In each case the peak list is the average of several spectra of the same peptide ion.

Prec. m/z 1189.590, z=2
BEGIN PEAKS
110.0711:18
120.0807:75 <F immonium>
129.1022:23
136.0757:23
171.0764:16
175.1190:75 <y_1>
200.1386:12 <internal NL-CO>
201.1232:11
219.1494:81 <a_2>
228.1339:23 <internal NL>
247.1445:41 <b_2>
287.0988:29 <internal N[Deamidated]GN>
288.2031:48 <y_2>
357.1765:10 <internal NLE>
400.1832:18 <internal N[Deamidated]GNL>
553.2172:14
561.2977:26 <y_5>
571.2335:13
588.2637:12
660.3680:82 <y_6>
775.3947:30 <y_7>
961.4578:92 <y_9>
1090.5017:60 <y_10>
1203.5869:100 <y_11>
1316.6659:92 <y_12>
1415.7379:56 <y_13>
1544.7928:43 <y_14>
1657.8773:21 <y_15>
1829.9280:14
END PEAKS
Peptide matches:
* FVSTN[Deamidated]GNLEVILEGEDVSGEIR - 0.55
* FVSTNGN[Deamidated]LEVILEGEDVSGEIR - 0.40
Protein match: Cytidylate kinase (cmk, P0A6I0) | Protein positions: 71-92

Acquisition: Source organism: Escherichia coli. Fragmentation was carried out by HCD.